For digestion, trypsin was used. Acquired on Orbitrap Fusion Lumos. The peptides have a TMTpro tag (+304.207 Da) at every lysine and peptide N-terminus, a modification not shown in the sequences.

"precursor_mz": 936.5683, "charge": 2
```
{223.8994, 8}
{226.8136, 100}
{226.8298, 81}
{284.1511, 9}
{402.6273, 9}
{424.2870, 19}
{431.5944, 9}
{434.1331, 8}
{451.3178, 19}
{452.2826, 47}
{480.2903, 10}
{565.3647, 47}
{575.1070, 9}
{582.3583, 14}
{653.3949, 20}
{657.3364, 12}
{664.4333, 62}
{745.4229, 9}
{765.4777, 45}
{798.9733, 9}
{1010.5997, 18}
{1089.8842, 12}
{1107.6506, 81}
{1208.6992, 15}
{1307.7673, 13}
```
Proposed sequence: FIVTPPLFAMK
Est. probability: 0.99
Modifications: only the fixed ones | Intensity explained: 60% | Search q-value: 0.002 | Order not fixed by the main ion series: P6-F8
Interpreted peaks:
y1+ 451.3178
y2+ 582.3583
y3+ 653.3949
y6+ 1010.5997
y7+ 1107.6506
y8+ 1208.6992
y9+ 1307.7673
b1+ 452.2826
b2+ 565.3647
b3+ 664.4333
b4+ 765.4777
a1+ 424.2870
int(PPLFAM) 657.3364